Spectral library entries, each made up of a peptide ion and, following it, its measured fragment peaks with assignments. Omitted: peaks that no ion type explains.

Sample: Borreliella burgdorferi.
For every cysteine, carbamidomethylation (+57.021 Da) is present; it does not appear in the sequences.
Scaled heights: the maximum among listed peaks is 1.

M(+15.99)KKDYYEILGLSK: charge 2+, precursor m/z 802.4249
129.10 = 1.00 (y(1)-H2O)
234.15 = 0.50 (y(2))
404.25 = 0.38 (y(4))
147.11 = 0.38 (y(1))
258.14 = 0.37 (int GLS)
212.14 = 0.30 (b(2)-CH4SO)
130.09 = 0.29 (y(1)-NH3)
517.34 = 0.26 (y(5))
1329.71 = 0.23 (y(11) 13C)
276.14 = 0.21 (b(2))
102.06 = 0.19 (Imm-E)
1328.71 = 0.15 (y(11))
1086.59 = 0.15 (y(9) 13C)
571.21 = 0.14 (int DYYE)
1085.59 = 0.14 (y(9))
216.13 = 0.13 (y(2)-H2O)
1023.52 = 0.12 (b(8)-CH4SO)
910.43 = 0.12 (b(7)-CH4SO)
136.08 = 0.11 (Imm-Y)
347.23 = 0.10 (y(3))
974.43 = 0.09 (b(7))
922.52 = 0.09 (y(8))
664.86 = 0.08 (y(11)++)
240.13 = 0.08 (int GLS-H2O)
456.18 = 0.08 (int YYE)
1306.69 = 0.08 (b(11)-CH4SO)
442.16 = 0.07 (int DYY)
Conf.: 99%

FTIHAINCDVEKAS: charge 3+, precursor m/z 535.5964
120.08 = 1.00 (Imm-F)
570.31 = 0.25 (b(5))
110.07 = 0.24 (Imm-H)
231.11 = 0.24 (b(2)-H2O)
434.23 = 0.19 (y(4))
258.14 = 0.18 (y(5)-H2O++)
305.18 = 0.15 (y(3))
499.27 = 0.13 (b(4))
472.25 = 0.13 (int DVEK)
648.32 = 0.13 (y(6))
683.39 = 0.12 (b(6))
221.13 = 0.12 (a(2))
133.04 = 0.11 (Imm-C(cam))
209.10 = 0.11 (y(4)-NH3++)
357.21 = 0.10 (int VEK)
808.35 = 0.09 (y(7))
102.05 = 0.09 (Imm-E)
423.23 = 0.09 (int TIHA)
106.05 = 0.09 (y(1))
436.23 = 0.09 (int HAIN)
428.25 = 0.08 (int VEKA)
416.21 = 0.08 (y(4)-H2O)
797.43 = 0.08 (b(7))
533.29 = 0.08 (y(5))
542.31 = 0.08 (a(5))
Conf.: 99%